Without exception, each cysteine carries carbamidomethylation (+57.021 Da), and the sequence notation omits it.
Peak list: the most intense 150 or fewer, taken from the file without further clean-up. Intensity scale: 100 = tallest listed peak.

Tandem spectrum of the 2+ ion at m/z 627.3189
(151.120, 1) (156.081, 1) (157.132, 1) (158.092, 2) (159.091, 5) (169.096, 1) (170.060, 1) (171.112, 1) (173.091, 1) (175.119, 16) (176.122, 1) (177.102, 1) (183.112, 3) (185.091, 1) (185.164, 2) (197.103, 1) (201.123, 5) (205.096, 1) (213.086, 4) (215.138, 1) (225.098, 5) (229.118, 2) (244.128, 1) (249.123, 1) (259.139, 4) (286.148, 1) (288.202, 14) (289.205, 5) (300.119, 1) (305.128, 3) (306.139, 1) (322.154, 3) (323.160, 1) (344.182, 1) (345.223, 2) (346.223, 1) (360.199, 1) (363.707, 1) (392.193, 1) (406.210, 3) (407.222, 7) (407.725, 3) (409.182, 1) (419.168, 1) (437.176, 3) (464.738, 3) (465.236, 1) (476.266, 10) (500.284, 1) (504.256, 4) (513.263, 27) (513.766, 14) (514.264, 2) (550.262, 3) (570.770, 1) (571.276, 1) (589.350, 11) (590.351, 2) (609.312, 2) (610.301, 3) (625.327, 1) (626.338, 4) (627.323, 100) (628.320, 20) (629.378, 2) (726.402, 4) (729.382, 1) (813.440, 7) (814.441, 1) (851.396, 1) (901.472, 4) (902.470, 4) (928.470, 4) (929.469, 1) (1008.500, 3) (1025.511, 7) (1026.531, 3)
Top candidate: IDPDSHIMAVR (confidence 99%)
Calculated monoisotopic mass: 1252.6234 Da
Share of listed intensity explained: 44%
Bonds covered: 9 of 10
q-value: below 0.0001
Protein: CBS domain protein (SPO1631, Q5LSY3)
Position in protein: 167-177
Stretches of unproven order: A9-V10
Peak labels: 175.119: y1+; 345.223: y3+; 476.266: y4+; 589.350: y5+; 726.402: y6+; 363.707: y6++; 813.440: y7+; 407.222: y7++; 928.470: y8+; 464.738: y8++; 1025.511: y9+; 513.263: y9++; 570.770: y10++; 229.118: b2+; 158.092: y1-NH3+; 1008.500: y9-NH3+; 504.256: y9-H2O++; 201.123: a2+; 171.112: int. AV; 185.091: int. DP-CO; 197.103: int. SH-CO; 213.086: int. DP; 225.098: int. SH; 300.119: int. PDS; 437.176: int. PDSH; 550.262: int. PDSHI; 176.122: y1+ isotope; 407.725: y7++ isotope; 465.236: y8++ isotope; 513.766: y9++ isotope; 514.264: y9++ 2nd isotope; 571.276: y10++ isotope; 590.351: y5+ isotope; 814.441: y7+ isotope; 929.469: y8+ isotope

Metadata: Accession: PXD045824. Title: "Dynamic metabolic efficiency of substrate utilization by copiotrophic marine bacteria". Species in the dataset: Alteromonas macleodii and Ruegeria pomeroyi DSS-3. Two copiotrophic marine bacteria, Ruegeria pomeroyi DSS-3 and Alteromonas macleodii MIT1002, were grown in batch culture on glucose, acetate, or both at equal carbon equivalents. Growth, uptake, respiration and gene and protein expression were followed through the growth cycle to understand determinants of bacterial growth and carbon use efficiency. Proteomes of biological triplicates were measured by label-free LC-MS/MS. Sample conditions: strain: DSS-3; material: cells; medium: acetate. For digestion, trypsin was used. Spectra were acquired on Orbitrap Fusion.